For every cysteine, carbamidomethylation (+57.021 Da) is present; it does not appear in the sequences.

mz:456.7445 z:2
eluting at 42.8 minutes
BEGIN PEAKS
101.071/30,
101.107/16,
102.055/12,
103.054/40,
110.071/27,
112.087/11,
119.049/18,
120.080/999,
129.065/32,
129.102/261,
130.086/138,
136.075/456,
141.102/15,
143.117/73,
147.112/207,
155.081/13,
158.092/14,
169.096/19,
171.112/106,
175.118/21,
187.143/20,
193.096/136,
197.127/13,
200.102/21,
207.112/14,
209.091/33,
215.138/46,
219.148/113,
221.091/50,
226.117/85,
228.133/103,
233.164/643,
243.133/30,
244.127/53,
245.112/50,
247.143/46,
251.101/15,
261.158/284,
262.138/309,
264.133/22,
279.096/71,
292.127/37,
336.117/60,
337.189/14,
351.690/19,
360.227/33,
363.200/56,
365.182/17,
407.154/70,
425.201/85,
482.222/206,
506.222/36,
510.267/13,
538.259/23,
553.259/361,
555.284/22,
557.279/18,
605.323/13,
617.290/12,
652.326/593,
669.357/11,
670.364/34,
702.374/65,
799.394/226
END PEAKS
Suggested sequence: IFVAGYDK - 0.99
Calculated monoisotopic mass: 911.4753 Da | Mass error: -0.9 ppm | Explained intensity: 87% | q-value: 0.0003 | Taxon: Brugia malayi | Neutral mass: 911.474 Da
Peak assignments: {"120.080": "Imm-F", "233.164": "a2", "652.326": "y6", "136.075": "Imm-Y", "553.259": "y5", "262.138": "y2", "261.158": "b2", "129.102": "y1-H2O", "799.394": "y7", "147.112": "y1", "482.222": "y4", "130.086": "y1-NH3", "193.096": "int GY-CO", "219.148": "int FV-CO", "171.112": "int VA", "228.133": "int VAG", "425.201": "y3", "143.117": "int VA-CO", "279.096": "int YD", "407.154": "int AGYD", "336.117": "int GYD", "244.127": "y2-H2O", "245.112": "y2-NH3", "221.091": "int GY", "247.143": "int FV", "292.127": "int AGY", "360.227": "b3", "101.107": "Imm-K", "251.101": "int YD-CO"}
Likely also present: GAAQNIIPASTGAAK (3+), giving b2 129.065, b3 200.102, b6 555.284, y7 605.323, y8 702.374

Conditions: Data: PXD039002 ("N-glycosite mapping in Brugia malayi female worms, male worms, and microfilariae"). The sample was prepared from Brugia malayi. Experimental condition: material: microfilariae; time: microfilariae; treatment: PNGase F deglycosylation in 18O water; extract: total tryptic peptides (no enrichment). For digestion, trypsin was used. Data were collected with HCD fragmentation on Q Exactive.